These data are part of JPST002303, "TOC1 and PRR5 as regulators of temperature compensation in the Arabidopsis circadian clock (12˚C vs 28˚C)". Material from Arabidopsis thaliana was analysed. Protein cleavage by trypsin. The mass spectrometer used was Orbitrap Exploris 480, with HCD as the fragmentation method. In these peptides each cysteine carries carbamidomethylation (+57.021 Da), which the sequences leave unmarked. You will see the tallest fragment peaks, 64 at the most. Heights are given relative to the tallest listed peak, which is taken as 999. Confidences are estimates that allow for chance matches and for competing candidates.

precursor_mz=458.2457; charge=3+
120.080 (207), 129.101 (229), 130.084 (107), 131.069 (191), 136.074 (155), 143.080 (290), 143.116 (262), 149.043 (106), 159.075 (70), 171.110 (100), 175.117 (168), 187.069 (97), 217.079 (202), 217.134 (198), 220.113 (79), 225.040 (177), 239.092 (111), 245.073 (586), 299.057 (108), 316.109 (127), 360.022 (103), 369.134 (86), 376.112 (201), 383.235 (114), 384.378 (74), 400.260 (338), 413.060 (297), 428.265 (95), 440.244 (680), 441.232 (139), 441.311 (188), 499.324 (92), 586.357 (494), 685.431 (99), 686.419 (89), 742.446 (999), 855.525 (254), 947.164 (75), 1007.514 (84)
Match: AADEMIGVSVPRK (99%)
PTMs: none; Chemical formula: C58H101N17O19S; Monoisotopic mass: 1371.7180 Da; Intensity explained: 44%; Bond coverage: 7 of 12; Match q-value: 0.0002
Peak labels: y1-H2O+ at 129.101, y1-NH3+ at 130.084, b2+ at 143.080, internal-ADE at 316.109, b4-H2O+ at 369.134, internal-DEM at 376.112, y3-NH3+ at 383.235, y3+ at 400.260, y8++ at 428.265, y4+ at 499.324, y5+ at 586.357, y6+ at 685.431, y7+ at 742.446, y8+ at 855.525